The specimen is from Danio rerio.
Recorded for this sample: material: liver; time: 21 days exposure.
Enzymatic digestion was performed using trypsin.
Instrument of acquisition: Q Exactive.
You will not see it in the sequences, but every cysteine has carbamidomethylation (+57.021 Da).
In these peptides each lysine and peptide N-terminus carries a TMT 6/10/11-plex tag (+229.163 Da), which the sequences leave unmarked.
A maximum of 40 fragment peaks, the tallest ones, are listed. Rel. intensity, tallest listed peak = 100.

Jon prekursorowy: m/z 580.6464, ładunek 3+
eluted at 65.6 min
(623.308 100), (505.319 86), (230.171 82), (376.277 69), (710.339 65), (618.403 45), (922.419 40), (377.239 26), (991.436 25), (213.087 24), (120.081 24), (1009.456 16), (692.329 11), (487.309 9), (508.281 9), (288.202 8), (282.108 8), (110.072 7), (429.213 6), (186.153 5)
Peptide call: FMDSPDSLIEK
P(correct): 0.99
Chemical formula: C72[13C]8H128N14[15N]2O24S | Precursor mass error: -2.5 ppm | Bond coverage: 9 of 10 | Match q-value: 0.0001 | Protein match: Epidermal retinol dehydrogenase 2 (sdr16c5b, Q7SZ49) | Position in protein: 130-140 | Organism: Danio rerio | Residues the ladder does not order: P5-D6
Assigned peaks: 376.277 [y1]; 505.319 [y2]; 618.403 [y3]; 377.239 [b1]; 508.281 [b2]; 623.308 [b3]; 710.339 [b4]; 922.419 [b6]; 1009.456 [b7]; 487.309 [y2-H2O]; 692.329 [b4-H2O]; 991.436 [b7-H2O]; 213.087 [int. PD]; 120.081 [immonium F]; 230.171 [tag ion]